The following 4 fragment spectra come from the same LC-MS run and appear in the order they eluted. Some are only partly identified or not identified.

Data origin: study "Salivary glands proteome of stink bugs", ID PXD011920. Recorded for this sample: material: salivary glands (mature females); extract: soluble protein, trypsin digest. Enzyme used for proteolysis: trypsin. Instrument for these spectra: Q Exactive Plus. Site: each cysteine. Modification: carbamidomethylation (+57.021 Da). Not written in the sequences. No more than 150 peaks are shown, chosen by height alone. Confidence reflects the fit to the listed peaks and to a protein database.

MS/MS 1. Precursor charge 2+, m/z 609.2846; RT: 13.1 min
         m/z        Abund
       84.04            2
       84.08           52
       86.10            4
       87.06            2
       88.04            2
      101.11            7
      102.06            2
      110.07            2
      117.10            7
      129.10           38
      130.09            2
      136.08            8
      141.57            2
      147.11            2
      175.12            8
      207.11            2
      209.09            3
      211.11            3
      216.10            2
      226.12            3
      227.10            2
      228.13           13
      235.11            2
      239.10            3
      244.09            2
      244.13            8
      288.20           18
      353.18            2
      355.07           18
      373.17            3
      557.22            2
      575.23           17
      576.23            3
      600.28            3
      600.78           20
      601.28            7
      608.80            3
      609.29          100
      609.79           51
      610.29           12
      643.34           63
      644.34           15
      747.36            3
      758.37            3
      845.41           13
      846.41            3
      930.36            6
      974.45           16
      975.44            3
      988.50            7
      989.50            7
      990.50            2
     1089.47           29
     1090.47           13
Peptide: unidentified

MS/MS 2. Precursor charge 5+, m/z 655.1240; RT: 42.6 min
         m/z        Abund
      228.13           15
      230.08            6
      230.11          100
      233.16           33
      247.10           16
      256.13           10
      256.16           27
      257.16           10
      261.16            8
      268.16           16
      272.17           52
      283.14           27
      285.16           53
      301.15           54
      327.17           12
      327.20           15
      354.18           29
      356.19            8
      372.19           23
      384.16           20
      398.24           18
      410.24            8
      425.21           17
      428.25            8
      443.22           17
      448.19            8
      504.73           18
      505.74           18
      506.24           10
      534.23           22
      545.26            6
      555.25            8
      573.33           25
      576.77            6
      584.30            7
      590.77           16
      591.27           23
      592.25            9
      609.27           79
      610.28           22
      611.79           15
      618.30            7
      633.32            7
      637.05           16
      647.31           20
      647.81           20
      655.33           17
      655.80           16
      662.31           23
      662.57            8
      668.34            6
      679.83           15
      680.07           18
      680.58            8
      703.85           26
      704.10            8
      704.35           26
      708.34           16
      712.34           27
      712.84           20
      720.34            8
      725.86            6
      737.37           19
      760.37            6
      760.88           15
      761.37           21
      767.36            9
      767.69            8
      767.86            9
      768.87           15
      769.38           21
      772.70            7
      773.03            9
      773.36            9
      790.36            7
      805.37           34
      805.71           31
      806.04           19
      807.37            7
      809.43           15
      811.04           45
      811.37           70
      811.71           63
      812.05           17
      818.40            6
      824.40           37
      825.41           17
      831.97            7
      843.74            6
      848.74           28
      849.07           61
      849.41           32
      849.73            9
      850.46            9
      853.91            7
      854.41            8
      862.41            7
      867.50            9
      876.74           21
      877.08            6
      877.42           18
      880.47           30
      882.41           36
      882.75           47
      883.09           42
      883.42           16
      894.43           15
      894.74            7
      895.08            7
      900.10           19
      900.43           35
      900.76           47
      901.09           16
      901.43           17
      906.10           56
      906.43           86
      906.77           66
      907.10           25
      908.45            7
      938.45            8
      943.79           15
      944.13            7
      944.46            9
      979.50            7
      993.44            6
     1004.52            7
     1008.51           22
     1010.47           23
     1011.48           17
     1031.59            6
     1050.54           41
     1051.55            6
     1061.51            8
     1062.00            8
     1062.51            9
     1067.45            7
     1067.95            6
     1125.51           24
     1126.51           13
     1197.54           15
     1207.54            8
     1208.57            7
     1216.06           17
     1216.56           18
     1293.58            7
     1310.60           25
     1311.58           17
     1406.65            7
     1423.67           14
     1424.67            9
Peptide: SAAAAAIATLN[Deamidated]GHGYDHLILNADWSKPQHNN (fairly confident, 95%)
Chemical formula: C143H215N43O46 | Matched intensity: 57% | Order taken from the database: S1-A3, G12-H13, G14-L18, N21-A22, P27-Q28
Marked peaks:
mz,ion
228.13,internal-LN
230.08,y2-NH3
230.11,b3
247.10,y2
256.16,internal-AAI
283.14,b4-H2O
285.16,internal-AAAA
301.15,b4
327.20,internal-AAAI
354.18,b5-H2O
372.19,b5
384.16,y3
425.21,b6-H2O
443.22,b6
505.74,y8^2
506.24,y8^2 13C
592.25,y5-NH3
609.27,y5
610.28,y5 13C
712.34,y12^2
712.84,y12^2 13C
720.34,y6-NH3
737.37,y6
760.37,y13-NH3^2
768.87,y13^2
769.38,y13^2 13C
772.70,y20^3
773.03,y20^3 13C
773.36,y20^3 13C2
807.37,y7-NH3
811.04,y21^3
811.37,y21^3 13C
811.71,y21^3 13C2
812.05,y21^3 13C3
824.40,y7
848.74,y22^3
849.07,y22^3 13C
849.41,y22^3 13C2
849.73,y22^3 13C3
882.41,y23^3
882.75,y23^3 13C
883.09,y23^3 13C2
883.42,y23^3 13C3
906.10,y24^3
906.43,y24^3 13C
906.77,y24^3 13C2
907.10,y24^3 13C3
943.79,y25^3
944.13,y25^3 13C
944.46,y25^3 13C2
993.44,y8-NH3
1010.47,y8
1011.48,y8 13C
1061.51,y18^2
1062.00,y18^2 13C
1062.51,y18^2 13C2
1125.51,y9
1126.51,y9 13C
1207.54,y21-NH3^2
1216.06,y21^2
1216.56,y21^2 13C
1310.60,y11
1406.65,y12-NH3
1423.67,y12
1424.67,y12 13C

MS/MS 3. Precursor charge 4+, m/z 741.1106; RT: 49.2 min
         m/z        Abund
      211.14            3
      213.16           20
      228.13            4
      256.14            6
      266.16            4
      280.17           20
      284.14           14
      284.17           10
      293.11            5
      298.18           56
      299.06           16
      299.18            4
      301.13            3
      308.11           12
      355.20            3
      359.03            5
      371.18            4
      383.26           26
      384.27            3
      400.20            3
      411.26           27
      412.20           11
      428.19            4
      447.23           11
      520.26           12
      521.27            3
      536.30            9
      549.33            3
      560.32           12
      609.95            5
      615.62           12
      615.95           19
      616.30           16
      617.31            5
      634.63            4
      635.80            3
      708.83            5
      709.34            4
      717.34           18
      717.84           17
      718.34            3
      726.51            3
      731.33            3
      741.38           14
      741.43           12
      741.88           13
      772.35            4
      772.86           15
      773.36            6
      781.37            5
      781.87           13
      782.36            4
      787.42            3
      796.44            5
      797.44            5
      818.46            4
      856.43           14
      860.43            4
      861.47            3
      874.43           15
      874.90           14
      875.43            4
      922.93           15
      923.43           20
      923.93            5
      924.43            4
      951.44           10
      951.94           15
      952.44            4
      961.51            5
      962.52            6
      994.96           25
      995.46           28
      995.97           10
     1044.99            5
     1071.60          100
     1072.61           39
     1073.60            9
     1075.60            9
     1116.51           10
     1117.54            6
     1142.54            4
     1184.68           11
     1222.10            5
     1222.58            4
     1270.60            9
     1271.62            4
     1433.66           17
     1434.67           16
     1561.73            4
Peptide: no confident match

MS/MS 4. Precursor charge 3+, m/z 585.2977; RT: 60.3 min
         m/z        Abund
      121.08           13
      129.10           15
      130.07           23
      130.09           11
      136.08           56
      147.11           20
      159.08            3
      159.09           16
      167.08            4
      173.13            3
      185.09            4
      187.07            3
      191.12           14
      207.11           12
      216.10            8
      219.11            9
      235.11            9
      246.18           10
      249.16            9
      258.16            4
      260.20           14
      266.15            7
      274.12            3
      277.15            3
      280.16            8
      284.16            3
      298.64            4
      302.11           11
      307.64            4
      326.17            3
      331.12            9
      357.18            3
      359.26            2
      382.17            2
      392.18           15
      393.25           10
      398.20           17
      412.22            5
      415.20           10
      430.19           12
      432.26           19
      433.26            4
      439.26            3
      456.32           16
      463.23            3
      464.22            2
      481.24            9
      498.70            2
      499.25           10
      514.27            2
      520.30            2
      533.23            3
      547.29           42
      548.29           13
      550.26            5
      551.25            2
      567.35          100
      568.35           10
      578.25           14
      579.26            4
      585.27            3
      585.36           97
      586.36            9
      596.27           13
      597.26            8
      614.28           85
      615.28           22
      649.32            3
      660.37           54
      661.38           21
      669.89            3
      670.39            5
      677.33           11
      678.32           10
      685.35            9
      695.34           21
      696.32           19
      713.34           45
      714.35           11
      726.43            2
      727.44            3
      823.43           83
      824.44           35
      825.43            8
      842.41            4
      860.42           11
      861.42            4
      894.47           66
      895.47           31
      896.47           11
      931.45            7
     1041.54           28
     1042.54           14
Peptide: PSVNTDVFAYIDWVK (confident, 99%)
Chemical formula: C83H120N18O24 | Matched intensity: 69% | Order taken from the database: P1-S2
Marked peaks:
mz,ion
129.10,y1-H2O
130.09,y1-NH3
136.08,immonium Y
147.11,y1
159.09,immonium W
167.08,b2-H2O
185.09,b2
191.12,internal-FA-CO
207.11,internal-AY-CO
216.10,internal-NT
219.11,internal-FA
235.11,internal-AY
246.18,y2
249.16,internal-YI-CO
266.15,b3-H2O
274.12,internal-DW-CO
277.15,internal-YI
284.16,b3
302.11,internal-DW
331.12,internal-NTD
382.17,internal-FAY
392.18,internal-YID
398.20,b4
412.22,y6^2
415.20,internal-IDW
430.19,internal-VNTD
432.26,y3
433.26,y3 13C
481.24,b5-H2O
499.25,b5
514.27,internal-IDWV
547.29,y4
548.29,y4 13C
596.27,b6-H2O
614.28,b6
615.28,b6 13C
660.37,y5
661.38,y5 13C
685.35,a7
695.34,b7-H2O
696.32,b7-NH3
713.34,b7
714.35,b7 13C
823.43,y6
824.44,y6 13C
860.42,b8
861.42,b8 13C
894.47,y7
895.47,y7 13C
931.45,b9
1041.54,y8
1042.54,y8 13C